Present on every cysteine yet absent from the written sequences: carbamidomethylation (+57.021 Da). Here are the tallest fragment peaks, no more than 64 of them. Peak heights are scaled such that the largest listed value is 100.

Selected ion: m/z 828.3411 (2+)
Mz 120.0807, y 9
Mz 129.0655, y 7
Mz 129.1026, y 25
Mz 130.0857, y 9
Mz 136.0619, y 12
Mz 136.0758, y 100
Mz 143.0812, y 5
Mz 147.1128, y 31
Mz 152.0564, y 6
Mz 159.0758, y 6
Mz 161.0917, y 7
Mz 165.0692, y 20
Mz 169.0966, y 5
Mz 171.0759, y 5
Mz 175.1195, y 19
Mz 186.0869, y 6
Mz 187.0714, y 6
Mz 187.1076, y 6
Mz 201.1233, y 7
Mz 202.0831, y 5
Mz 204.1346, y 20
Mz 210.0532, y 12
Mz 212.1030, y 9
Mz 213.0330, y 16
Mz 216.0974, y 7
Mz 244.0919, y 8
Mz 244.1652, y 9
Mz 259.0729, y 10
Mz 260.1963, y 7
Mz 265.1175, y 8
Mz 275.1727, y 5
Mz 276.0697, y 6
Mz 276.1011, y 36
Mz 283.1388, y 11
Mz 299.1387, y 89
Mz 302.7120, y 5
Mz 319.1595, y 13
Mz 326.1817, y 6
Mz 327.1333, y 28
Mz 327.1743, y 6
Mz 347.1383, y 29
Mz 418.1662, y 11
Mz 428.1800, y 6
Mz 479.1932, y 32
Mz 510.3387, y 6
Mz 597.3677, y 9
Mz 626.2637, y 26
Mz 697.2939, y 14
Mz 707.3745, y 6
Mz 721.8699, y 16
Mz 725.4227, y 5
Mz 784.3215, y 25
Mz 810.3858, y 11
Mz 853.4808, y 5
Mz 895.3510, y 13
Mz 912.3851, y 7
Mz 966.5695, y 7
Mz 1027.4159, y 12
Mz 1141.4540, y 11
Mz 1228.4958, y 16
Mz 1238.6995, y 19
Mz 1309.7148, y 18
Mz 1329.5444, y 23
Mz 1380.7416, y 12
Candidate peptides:
- YYTSNDQSAFCDGK	firm, 99%
Mods: only the fixed ones | Calculated monoisotopic mass: 1654.6570 Da | Precursor error: +6.5 ppm | Explained intensity: 58% | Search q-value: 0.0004 | Taxon: Caenorhabditis elegans
Fragment annotation:
* 120.0807 = imm F
* 129.1026 = y1-18
* 130.0857 = y1-17
* 136.0758 = imm Y
* 147.1128 = y1
* 159.0758 = internal SA
* 187.1076 = y2-17
* 202.0831 = internal SN
* 204.1346 = y2
* 216.0974 = internal QS
* 244.0919 = internal DQ
* 265.1175 = internal YT
* 299.1387 = a2
* 319.1595 = y3
* 327.1333 = b2
* 428.1800 = b3
* 479.1932 = y4
* 626.2637 = y5
* 697.2939 = y6
* 784.3215 = y7
* 895.3510 = y8-17
* 912.3851 = y8
* 1027.4159 = y9
* 1141.4540 = y10
* 1228.4958 = y11
* 1329.5444 = y12

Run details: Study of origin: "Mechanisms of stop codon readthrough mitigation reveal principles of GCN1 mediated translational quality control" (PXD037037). The study's record names Caenorhabditis elegans and Homo sapiens. Digest: trypsin. Fragmentation: HCD; instrument: Q Exactive HF.